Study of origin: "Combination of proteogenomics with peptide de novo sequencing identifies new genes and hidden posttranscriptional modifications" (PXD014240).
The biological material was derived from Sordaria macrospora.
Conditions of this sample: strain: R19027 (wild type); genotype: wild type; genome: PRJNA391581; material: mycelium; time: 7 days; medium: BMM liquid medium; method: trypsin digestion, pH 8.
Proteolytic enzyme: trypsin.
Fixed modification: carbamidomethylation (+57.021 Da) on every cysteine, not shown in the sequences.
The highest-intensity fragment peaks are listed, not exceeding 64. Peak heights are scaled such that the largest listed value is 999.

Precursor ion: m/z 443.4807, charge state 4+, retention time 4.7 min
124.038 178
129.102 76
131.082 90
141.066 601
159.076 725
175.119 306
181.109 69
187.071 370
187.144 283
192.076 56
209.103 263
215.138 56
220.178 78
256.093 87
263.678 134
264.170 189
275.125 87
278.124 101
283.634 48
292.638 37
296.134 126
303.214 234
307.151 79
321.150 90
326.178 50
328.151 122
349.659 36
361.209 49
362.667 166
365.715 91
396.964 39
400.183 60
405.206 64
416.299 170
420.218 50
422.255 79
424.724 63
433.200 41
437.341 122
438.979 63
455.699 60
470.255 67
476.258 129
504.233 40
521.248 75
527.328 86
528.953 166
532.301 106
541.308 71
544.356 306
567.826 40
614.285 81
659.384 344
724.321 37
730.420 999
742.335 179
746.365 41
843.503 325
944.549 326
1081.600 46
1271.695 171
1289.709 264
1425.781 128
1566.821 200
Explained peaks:
m/z 175.119: y1 +R
m/z 303.214: y2 +K
m/z 416.299: y3 +I
m/z 544.356: y4 +Q
m/z 659.384: y5 +D
m/z 730.420: y6 +A
m/z 365.715: y6++
m/z 843.503: y7 +I
m/z 422.255: y7++
m/z 944.549: y8 +T
m/z 1081.600: y9 +H
m/z 541.308: y9++
m/z 361.209: y9+++
m/z 1289.709: y11 +HA
m/z 476.258: y12+++ +H
m/z 528.953: y14+++ +SA
m/z 396.964: y14++++
m/z 187.071: b2 +GE
m/z 521.248: b10++
m/z 614.285: b12++ +AD
m/z 527.328: y4-NH3
m/z 264.170: y4-NH3++
m/z 532.301: y9-H2O++
m/z 567.826: y10-H2O++
m/z 1271.695: y11-H2O
m/z 1566.821: y14-H2O
m/z 256.093: b3-H2O
m/z 455.699: b9-H2O++
m/z 159.076: a2
m/z 438.979: precursor-H2O++++
m/z 181.109: int AH-CO
m/z 187.144: int TI-CO
m/z 209.103: int AH
m/z 215.138: int TI
m/z 275.125: int HH
m/z 278.124: int SAH-H2O
m/z 296.134: int SAH
Putative peptide: GESAHHAHTIADQIKR
Estimated probability: 99%
Could also be: n/a
Calculated monoisotopic mass: 1769.8921 Da; Intensity explained: 72%; Backbone bonds with an ion: 12 of 15; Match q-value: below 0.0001; Protein's organism: Sordaria macrospora